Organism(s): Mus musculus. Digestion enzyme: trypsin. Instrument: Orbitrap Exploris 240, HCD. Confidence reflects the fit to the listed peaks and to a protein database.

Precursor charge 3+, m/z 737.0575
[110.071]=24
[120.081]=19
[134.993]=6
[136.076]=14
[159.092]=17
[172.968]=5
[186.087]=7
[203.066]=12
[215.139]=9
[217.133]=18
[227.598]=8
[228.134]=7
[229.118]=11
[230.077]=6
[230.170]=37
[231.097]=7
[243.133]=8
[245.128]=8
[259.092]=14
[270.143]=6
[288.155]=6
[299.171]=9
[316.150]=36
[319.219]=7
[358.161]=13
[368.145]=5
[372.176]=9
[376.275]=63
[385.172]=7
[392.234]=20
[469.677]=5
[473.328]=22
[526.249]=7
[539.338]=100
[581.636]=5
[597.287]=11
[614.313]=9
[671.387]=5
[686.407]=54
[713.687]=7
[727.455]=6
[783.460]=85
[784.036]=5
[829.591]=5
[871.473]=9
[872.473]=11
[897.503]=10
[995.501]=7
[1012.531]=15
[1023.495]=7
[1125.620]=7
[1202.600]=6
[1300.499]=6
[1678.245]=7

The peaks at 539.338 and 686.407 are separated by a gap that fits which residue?
The separation is 147.069, consistent with phenylalanine (F) at residue mass 147.068.

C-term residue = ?
That is lysine (K).

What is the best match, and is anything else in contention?
SDLLNALEEVIDNPFYK(tmt) - confident

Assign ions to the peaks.
* 376.275 = y1
* 539.338 = y2
* 686.407 = y3
* 783.460 = y4
* 392.234 = y4²⁺
* 897.503 = y5
* 1012.531 = y6
* 1125.620 = y7
* 203.066 = b2
* 316.150 = b3
* 614.313 = b6
* 995.501 = y6-NH3
* 526.249 = b5-NH3
* 597.287 = b6-NH3
* 288.155 = a3
* 186.087 = internal NA
* 215.139 = internal LE-CO
* 217.133 = internal PF-CO
* 228.134 = internal LN
* 229.118 = internal DL
* 230.077 = internal DN
* 231.097 = internal EE-CO
* 243.133 = internal LE
* 245.128 = internal PF
* 259.092 = internal EE
* 299.171 = internal LNA
* 358.161 = internal EEV
* 372.176 = internal LEE
* 120.081 = F immonium
* 136.076 = Y immonium
* 230.170 = tag ion

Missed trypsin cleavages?
The peptide contains none.

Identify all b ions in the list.
b2, b3 and b6.

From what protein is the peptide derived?
UDP-glucuronosyltransferase (Ugt2b36, Q3UEP4), residues 424 to 440.

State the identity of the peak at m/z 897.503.
At m/z 897.503 the ion is y5, which denotes the last 5 residues (NPFYK), charge 1+.